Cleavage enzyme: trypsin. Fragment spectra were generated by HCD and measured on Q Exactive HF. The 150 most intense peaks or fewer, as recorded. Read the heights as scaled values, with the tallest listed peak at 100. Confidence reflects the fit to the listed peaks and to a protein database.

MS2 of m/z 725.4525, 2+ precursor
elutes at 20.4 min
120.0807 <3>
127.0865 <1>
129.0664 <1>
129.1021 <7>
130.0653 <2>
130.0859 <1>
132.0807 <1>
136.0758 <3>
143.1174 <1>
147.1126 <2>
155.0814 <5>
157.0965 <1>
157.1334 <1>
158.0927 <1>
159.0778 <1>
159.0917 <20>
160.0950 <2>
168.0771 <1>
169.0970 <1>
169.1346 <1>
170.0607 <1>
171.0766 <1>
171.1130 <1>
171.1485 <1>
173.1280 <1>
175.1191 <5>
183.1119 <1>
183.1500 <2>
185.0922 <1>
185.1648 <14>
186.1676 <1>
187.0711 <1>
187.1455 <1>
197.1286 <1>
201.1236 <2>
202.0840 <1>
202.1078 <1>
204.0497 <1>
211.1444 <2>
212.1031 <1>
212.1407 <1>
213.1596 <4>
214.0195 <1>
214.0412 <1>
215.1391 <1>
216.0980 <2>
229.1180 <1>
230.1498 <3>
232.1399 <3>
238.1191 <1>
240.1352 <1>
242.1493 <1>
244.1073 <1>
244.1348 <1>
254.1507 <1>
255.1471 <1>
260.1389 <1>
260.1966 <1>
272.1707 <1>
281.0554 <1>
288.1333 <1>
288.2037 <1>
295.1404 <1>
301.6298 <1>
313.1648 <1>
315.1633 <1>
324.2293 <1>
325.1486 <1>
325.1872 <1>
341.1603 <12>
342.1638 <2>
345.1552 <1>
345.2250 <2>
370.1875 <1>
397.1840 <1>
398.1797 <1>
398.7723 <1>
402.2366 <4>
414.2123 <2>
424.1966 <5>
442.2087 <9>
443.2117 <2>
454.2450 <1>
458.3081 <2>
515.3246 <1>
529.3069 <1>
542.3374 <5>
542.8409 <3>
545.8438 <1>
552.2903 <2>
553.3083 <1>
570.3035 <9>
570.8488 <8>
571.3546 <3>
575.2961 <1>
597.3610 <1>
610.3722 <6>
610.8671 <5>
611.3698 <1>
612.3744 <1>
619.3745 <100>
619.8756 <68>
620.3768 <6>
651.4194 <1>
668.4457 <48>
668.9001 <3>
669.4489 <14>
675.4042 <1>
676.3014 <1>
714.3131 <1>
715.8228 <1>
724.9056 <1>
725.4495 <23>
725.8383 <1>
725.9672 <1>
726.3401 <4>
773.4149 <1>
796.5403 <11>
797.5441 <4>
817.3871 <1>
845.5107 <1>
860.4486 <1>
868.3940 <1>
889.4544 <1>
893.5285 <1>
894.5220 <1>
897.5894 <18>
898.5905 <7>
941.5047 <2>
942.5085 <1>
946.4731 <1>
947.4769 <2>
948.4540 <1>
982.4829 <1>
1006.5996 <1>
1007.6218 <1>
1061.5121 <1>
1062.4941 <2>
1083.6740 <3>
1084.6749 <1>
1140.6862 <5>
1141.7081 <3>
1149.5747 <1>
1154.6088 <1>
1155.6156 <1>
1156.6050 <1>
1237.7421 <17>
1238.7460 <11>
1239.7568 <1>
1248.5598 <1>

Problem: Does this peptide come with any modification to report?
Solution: The answer is no.

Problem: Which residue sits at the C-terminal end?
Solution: Arginine (R).

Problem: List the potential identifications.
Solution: LVPGWTKPIIIGR (99%)

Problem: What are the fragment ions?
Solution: 127.0865: int. PG-CO, 143.1174: int. IG-CO, 155.0814: int. PG, 158.0927: y1-NH3, 159.0917: W immonium, 160.0950: W immonium isotope, 169.1346: int. VP-CO, 171.1130: int. IG, 175.1191: y1, 183.1500: int. PI-CO, 185.1648: a2, 186.1676: a2 isotope, 197.1286: int. VP, 211.1444: int. PI, 212.1407: int. TK-H2O, 213.1596: b2, 230.1498: int. TK, 232.1399: y2, 244.1073: int. GW, 254.1507: int. VPG, 260.1389: int. WT-CO, 288.1333: int. WT, 324.2293: int. PII, 341.1603: int. PGW, 342.1638: int. PGW isotope, 345.1552: int. GWT, 345.2250: y3, 398.7723: y7^2, 442.2087: int. PGWT, 443.2117: int. PGWT isotope, 458.3081: y4, 542.3374: y9^2, 542.8409: y9^2 isotope, 553.3083: b5, 570.3035: int. PGWTK, 570.8488: y10^2, 571.3546: y10^2 isotope, 610.3722: y11-H2O^2, 619.3745: y11^2, 619.8756: y11^2 isotope, 620.3768: y11^2 2nd isotope, 651.4194: y6-NH3, 668.4457: y6, 669.4489: y6 isotope, 725.4495: prec^2, 796.5403: y7, 797.5441: y7 isotope, 897.5894: y8, 898.5905: y8 isotope, 1083.6740: y9, 1084.6749: y9 isotope, 1140.6862: y10, 1237.7421: y11, 1238.7460: y11 isotope, 1239.7568: y11 2nd isotope

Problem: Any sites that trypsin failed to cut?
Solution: There are none.